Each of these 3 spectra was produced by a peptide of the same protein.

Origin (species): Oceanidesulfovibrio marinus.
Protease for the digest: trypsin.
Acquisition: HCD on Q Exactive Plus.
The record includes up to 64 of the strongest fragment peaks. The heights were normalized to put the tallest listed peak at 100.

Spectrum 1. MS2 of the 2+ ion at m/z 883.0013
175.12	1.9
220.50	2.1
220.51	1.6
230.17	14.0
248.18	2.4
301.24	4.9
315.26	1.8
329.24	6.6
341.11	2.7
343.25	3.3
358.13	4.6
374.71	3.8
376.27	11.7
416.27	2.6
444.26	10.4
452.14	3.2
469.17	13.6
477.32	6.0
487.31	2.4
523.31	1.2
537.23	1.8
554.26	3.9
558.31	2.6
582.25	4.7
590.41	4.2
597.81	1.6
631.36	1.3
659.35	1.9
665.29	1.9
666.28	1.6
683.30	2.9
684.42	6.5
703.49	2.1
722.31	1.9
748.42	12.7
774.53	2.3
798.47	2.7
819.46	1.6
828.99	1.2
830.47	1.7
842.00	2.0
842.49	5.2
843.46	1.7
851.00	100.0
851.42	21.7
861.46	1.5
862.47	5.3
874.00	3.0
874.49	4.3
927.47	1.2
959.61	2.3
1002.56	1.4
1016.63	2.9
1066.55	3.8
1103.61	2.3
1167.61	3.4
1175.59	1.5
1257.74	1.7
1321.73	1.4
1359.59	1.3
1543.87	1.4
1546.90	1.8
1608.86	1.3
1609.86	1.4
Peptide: [TMT6plex]-VN[Deamidated]NTM[Oxidation]GQALLTK[TMT6plex]
Reliability: 99%
Fragment assignments: 230.17 intact tag, 301.24 a1, 329.24 b1, 376.27 y1, 416.27 a2, 444.26 b2, 477.32 y2, 558.31 b3, 590.41 y3, 631.36 a4, 659.35 b4, 703.49 y4, 774.53 y5, 851.00 precursor-CH4SO²⁺, 874.00 precursor-H2O²⁺, 874.49 precursor-NH3²⁺, 927.47 b7-CH4SO, 959.61 y7, 1175.59 b9, 1321.73 y10

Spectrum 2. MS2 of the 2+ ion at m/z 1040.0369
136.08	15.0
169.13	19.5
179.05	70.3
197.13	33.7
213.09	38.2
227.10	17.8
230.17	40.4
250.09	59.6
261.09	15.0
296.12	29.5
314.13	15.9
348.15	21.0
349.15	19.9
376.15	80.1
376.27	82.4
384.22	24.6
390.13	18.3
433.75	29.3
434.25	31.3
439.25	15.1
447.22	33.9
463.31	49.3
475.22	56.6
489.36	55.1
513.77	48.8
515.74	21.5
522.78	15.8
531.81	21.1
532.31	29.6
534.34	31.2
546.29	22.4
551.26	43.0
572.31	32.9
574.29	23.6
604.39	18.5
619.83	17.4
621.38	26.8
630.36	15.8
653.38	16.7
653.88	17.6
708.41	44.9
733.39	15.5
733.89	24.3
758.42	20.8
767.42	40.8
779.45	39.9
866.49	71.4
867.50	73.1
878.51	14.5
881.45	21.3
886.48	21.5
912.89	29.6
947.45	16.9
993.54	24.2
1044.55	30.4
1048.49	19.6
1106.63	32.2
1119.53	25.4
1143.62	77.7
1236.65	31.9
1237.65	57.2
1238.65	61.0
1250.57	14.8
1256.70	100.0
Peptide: [TMT6plex]-AQSLEQTGVLPDYVVAC[Carbamidomethyl]
Reliability: 99%
Fragment assignments: 136.08 Imm-Y, 179.05 y1, 230.17 intact tag, 250.09 y2, 349.15 y3, 758.42 b5, 886.48 b6, 1044.55 b8, 1143.62 b9, 1256.70 b10

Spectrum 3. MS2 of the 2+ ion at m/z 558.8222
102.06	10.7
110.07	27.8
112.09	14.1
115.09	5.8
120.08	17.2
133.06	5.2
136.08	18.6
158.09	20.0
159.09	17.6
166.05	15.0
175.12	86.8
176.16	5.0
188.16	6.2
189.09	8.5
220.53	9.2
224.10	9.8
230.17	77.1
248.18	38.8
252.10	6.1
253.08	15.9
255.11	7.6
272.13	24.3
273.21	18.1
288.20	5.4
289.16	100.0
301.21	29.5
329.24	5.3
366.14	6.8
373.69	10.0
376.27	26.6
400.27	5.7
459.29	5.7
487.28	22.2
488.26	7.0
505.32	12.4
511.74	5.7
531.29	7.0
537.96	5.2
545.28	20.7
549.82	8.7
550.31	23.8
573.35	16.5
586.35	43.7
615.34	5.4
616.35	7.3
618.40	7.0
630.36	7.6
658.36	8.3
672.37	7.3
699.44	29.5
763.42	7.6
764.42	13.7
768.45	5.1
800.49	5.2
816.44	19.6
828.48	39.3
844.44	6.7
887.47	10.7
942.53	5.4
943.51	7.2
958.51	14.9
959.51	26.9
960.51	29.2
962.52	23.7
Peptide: [TMT6plex]-AWVLENR
Reliability: 98%
Fragment assignments: 102.06 Imm-E, 112.09 Imm-R-NH3, 158.09 y1-NH3, 159.09 Imm-W, 175.12 y1, 230.17 intact tag, 272.13 y2-NH3, 273.21 a1, 289.16 y2, 301.21 b1, 459.29 a2, 487.28 b2, 531.29 y4, 549.82 precursor-H2O²⁺, 550.31 precursor-NH3²⁺, 586.35 b3, 630.36 y5, 699.44 b4, 800.49 a5, 816.44 y6, 828.48 b5, 942.53 b6

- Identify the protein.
  Tryptophan synthase beta chain (trpB, A0ABX6NHZ3).

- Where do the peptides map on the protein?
  VNNTMGQALLTK (93-104), AQSLEQTGVLPDYVVAC (219-235), AWVLENR (361-367).

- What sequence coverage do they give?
  Coverage = 36/402 residues = 9%.